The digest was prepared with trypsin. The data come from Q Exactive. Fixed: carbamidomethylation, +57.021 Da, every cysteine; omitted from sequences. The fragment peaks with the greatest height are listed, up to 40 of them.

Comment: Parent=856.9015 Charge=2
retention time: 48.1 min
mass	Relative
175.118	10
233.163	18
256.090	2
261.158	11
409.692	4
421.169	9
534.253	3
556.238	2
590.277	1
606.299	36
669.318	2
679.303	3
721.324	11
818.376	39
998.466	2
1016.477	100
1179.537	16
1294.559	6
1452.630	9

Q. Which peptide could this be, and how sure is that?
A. {"IFGTDYPTPDGTCIR": "99%"}

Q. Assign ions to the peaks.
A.
- 175.118: y1
- 233.163: a2
- 261.158: b2
- 409.692: y7(2+)
- 421.169: int. FGTD
- 534.253: b5
- 590.277: y10(2+)
- 606.299: y5
- 679.303: b6-H2O
- 721.324: y6
- 818.376: y7
- 998.466: y9-H2O
- 1016.477: y9
- 1179.537: y10
- 1294.559: y11
- 1452.630: y13

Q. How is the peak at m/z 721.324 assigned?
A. Ion: y6. m/z: 721.324. Corresponds to the last 6 residues (DGTCIR), charge 1+.